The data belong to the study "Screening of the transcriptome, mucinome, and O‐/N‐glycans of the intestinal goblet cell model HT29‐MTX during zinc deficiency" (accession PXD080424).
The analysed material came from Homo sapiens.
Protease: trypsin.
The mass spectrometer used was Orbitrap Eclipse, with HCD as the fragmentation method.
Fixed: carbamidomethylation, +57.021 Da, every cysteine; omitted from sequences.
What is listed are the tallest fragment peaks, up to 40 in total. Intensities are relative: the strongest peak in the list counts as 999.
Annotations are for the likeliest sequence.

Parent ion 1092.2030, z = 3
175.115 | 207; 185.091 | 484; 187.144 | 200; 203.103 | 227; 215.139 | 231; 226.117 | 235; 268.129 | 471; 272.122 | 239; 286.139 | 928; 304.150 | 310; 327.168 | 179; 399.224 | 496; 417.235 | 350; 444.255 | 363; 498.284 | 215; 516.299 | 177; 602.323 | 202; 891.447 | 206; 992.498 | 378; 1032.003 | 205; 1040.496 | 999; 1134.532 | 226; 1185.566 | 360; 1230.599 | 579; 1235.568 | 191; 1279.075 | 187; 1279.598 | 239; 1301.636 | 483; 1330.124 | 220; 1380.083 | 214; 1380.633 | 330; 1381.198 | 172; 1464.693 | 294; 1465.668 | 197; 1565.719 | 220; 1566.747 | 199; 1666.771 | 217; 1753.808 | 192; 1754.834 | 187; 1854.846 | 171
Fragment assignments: [(175.115, "y1"), (444.255, "y4"), (602.323, "y6"), (891.447, "y9"), (992.498, "y10"), (1230.599, "y12"), (1301.636, "y13"), (1464.693, "y14"), (1565.719, "y15"), (1666.771, "y16"), (1753.808, "y17"), (1854.846, "y18"), (1040.496, "y20^2"), (1134.532, "y22^2"), (1235.568, "y24^2"), (1279.075, "y25^2"), (203.103, "b2"), (304.150, "b3"), (417.235, "b4"), (516.299, "b5"), (1380.633, "b27^2"), (1032.003, "y20-17^2"), (185.091, "b2-18"), (286.139, "b3-18"), (399.224, "b4-18"), (498.284, "b5-18"), (187.144, "internal TL-28"), (215.139, "internal TL"), (226.117, "internal PQ")]
Peptide matches:
  TTTLVTTSTTSTPQTSTTYAHTTSTTSAPTAR (secure)
Molecular formula: C135H224N38O56; Theoretical neutral mass: 3273.5848 Da; Precursor error: +0.7 ppm; Share of listed intensity explained: 78%; Protein: Mucin-5AC (MUC5AC, P98088); Residues: 2252-2283; Protein's organism: Homo sapiens; Residues the ladder does not order: S11-T12, P13-Q14, H21-T22, S24-T26, P29-A31